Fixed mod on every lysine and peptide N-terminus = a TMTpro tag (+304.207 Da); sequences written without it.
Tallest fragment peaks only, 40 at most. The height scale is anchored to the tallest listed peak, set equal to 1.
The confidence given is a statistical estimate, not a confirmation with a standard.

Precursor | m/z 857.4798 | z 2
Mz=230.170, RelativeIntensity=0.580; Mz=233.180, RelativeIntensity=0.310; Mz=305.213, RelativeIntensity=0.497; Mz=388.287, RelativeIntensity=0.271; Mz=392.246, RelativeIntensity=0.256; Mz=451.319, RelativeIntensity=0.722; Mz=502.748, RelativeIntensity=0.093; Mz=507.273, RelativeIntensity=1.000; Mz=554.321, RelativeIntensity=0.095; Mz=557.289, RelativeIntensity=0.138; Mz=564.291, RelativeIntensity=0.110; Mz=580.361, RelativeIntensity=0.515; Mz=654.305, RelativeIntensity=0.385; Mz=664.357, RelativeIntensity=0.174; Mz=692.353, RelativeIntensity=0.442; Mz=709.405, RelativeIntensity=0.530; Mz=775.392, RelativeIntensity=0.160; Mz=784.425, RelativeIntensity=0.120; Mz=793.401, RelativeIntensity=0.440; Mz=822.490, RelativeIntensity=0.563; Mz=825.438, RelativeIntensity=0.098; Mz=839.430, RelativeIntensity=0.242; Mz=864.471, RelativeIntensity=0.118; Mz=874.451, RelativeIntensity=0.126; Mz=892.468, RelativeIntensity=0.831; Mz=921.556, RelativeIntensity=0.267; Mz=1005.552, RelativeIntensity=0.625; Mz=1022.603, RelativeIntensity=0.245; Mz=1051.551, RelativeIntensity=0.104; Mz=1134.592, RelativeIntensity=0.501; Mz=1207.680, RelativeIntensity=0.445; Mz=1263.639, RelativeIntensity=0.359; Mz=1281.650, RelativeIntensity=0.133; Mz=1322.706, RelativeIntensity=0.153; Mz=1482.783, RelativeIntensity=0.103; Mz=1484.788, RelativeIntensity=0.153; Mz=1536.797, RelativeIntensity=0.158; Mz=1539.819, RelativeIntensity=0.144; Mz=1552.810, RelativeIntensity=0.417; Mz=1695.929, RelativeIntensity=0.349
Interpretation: SN[Deamidated]GQTVIEEK, probability 0.99
Mods: deamidation on N2
Theoretical neutral mass: 1712.9442 Da
Intensity explained: 70%
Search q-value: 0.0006
Observed mass: 1712.945 Da
Residues whose order the peaks leave open: none
Fragment ions:
305.213: cleaved tag
392.246: b1+
451.319: y1+
507.273: b2+
564.291: b3+
580.361: y2+
664.357: a4+
692.353: b4+
709.405: y3+
775.392: b5-H2O+
793.401: b5+
822.490: y4+
864.471: a6+
874.451: b6-H2O+
892.468: b6+
921.556: y5+
1005.552: b7+
1022.603: y6+
1134.592: b8+
1207.680: y8+
1263.639: b9+
1322.706: y9+

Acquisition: The sample was obtained from Mus musculus. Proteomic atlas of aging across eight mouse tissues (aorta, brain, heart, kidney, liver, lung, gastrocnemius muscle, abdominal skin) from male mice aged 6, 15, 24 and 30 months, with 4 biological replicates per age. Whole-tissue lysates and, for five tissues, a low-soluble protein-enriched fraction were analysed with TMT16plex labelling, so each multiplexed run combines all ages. Sample conditions: strain: C57BL/6J; genotype: wild type; mixed in run: ages 6, 15, 24 and 30 months. The protease used was trypsin. Data acquired on Orbitrap Fusion Lumos.